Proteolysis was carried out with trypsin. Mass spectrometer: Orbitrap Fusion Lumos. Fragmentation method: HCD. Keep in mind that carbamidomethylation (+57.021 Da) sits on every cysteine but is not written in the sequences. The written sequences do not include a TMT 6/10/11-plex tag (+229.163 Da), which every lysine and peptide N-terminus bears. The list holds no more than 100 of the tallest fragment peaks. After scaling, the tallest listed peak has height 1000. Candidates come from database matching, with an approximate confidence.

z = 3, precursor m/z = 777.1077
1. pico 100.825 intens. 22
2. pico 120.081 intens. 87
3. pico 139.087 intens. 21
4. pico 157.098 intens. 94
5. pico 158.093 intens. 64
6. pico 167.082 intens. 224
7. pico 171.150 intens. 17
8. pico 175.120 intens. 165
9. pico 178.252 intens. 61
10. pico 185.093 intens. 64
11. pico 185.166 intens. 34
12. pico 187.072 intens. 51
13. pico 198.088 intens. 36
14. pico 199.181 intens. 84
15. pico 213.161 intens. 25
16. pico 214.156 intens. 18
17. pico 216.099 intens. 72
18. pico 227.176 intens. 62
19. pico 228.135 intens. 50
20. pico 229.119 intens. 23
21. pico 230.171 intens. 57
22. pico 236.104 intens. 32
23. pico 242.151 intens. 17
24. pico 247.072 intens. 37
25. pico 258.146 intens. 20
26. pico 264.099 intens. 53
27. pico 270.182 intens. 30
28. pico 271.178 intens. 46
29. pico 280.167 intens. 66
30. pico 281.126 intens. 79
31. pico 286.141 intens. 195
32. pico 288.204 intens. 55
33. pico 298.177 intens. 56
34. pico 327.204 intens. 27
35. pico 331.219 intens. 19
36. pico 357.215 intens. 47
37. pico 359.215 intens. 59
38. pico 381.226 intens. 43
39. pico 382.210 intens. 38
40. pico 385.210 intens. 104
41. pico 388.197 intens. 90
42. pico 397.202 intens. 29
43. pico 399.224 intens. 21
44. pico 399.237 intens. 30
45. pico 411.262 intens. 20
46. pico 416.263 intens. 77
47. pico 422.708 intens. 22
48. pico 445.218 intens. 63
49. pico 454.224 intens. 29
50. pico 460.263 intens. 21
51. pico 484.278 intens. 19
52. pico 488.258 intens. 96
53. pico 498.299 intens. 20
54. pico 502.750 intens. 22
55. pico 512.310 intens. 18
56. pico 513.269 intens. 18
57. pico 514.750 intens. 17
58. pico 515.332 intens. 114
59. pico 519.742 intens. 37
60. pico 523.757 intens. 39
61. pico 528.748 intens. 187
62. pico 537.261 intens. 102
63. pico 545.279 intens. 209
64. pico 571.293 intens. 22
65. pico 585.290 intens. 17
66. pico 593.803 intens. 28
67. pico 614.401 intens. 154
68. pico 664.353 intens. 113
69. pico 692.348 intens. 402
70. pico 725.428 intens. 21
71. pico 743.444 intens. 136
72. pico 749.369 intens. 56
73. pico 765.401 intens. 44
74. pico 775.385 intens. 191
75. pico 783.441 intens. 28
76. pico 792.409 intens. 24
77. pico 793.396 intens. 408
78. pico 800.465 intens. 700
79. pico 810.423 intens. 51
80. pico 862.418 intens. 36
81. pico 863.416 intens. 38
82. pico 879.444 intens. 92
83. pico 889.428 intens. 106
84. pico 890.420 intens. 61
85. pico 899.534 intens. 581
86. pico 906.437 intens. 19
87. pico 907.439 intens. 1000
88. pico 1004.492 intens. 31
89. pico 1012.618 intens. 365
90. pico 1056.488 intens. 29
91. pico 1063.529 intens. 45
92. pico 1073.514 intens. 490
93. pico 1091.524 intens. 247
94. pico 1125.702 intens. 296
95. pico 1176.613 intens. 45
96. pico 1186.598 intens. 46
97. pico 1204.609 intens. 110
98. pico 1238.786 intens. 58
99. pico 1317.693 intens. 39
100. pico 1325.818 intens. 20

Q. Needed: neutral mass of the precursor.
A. 2328.301 Da [(m/z − 1.00728) × 3].

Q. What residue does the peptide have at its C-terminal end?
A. It is arginine (R).

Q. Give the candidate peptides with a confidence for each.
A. EEGFTNPSIIIVGEVVQLR
How sure: 0.99

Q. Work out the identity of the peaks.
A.
- 907.439: b6
- 800.465: y7
- 899.534: y8
- 1073.514: b8-H2O
- 793.396: b5
- 692.348: b4
- 1012.618: y9
- 1125.702: y10
- 1091.524: b8
- 167.082: internal PS-H2O
- 545.279: b3
- 286.141: internal VGE
- 775.385: b5-H2O
- 175.120: y1
- 614.401: y5
- 743.444: y6
- 515.332: y4
- 664.353: a4
- 1204.609: b9
- 889.428: b6-H2O
- 385.210: internal VGEV
- 488.258: b2
- 157.098: internal VG
- 879.444: a6
- 120.081: imm(F)
- 199.181: internal II-CO
- 416.263: y3
- 216.099: internal TN
- 280.167: internal PSI-H2O
- 185.093: internal PS
- 158.093: y1-NH3
- 227.176: internal II
- 890.420: b6-NH3
- 359.215: b1
- 1238.786: y11
- 230.171: cleaved tag
- 298.177: internal PSI
- 288.204: y2
- 187.072: internal EG
- 228.135: internal VQ
- 271.178: y2-NH3
- 1186.598: b9-H2O
- 1063.529: a8
- 1176.613: a9
- 765.401: a5
- 1317.693: b10
- 198.088: internal TN-H2O
- 185.166: internal IV-CO
- 1004.492: b7
- 399.237: y3-NH3
- 270.182: internal IVG
- 783.441: y7-NH3
- 327.204: internal VVQ
- 213.161: internal IV
- 229.119: internal EV
- 725.428: y6-H2O
- 460.263: a2
- 399.224: internal IVGE
- 1325.818: y12
- 411.262: internal PSII
- 331.219: a1
- 214.156: internal QL-CO
- 242.151: internal QL

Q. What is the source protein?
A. uroporphyrinogen-III C-methyltransferase (Dhaf_3353, B8G2M1), residues 223 to 241.

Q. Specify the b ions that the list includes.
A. b1, b2, b3, b4, b5, b6, b7, b8, b9 and b10.